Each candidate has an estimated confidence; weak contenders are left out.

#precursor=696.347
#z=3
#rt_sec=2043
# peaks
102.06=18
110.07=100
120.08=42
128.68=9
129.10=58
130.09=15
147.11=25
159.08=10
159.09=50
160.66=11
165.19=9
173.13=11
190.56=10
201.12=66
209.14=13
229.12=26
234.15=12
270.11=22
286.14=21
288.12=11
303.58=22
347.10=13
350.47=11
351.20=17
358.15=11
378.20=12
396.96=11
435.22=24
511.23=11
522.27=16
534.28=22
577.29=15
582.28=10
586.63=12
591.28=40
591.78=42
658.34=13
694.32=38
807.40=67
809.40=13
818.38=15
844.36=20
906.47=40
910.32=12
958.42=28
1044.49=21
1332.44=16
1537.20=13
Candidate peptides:
- DLGWKDSIEHVLC[Carbamidomethyl]VGGSSK: 99%
Modified residues: carbamidomethylation on C13; Precursor neutral mass: 2086.019 Da
Fragment annotation: 102.06 (E immonium), 110.07 (H immonium), 129.10 (y1-H2O), 130.09 (y1-NH3), 147.11 (y1), 159.09 (W immonium), 201.12 (a2), 229.12 (b2), 234.15 (y2), 286.14 (b3), 378.20 (y4), 435.22 (y5), 522.27 (y10^2+), 534.28 (y6), 582.28 (b10-H2O^2+), 591.28 (b10^2+), 591.78 (b10^2+ M+1), 694.32 (y7), 807.40 (y8), 906.47 (y9), 1044.49 (b9)

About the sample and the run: The sample analysed here came from Anncaliia algerae. Sample conditions: material: purified polar tubes from germinated spores; extract: sequential extract: 2.5% SDS, then 2.5% SDS with 100 mM DTT. The digest was prepared with trypsin. MS/MS on Q Exactive HF, fragmentation by HCD.